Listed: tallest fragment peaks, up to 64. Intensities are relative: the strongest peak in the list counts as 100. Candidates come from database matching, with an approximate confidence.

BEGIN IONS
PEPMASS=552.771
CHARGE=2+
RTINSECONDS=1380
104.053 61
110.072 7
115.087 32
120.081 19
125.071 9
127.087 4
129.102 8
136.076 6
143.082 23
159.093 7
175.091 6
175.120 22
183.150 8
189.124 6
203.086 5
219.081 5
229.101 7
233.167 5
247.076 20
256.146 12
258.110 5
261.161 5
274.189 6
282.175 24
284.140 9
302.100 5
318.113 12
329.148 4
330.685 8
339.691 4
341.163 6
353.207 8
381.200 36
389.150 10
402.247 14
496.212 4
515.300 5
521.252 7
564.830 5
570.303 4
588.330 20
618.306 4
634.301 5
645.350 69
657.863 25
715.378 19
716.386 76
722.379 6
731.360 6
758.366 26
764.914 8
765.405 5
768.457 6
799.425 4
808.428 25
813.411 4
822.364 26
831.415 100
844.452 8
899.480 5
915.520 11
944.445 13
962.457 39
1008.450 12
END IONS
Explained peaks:
ion	m/z
y7	831.415
y6	716.386
y5	645.350
imm. M	104.053
y8	962.457
a2	115.087
b2	143.082
y1	175.120
int MD	247.076
y4	588.330
y3	402.247
y8-H2O	944.445
int AMD	318.113
b4	389.150
b2-H2O	125.071
imm. W	159.093
int AM-CO	175.091
y2	274.189
int MD-CO	219.081
int AM	203.086
y7-H2O	813.411
First choice: AAMDAGWQVR
Confidence: 0.99
Modifications: none
Monoisotopic mass: 1103.5182 Da
Explained intensity: 57%
Bonds covered: 8 of 9
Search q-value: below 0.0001
Observed mass: 1103.527 Da

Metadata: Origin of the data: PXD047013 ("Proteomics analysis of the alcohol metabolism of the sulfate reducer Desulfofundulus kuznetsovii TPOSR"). Source species: Desulfofundulus sp. TPOSR. Conditions of this sample: strain: TPOSR (DSM 110707); genome: GCF_011393055.1; material: cells; treatment: lactate (20 mM) as electron donor; time: mid-exponential phase. Proteins were digested with trypsin. Data were collected with HCD fragmentation on Orbitrap Exploris 480.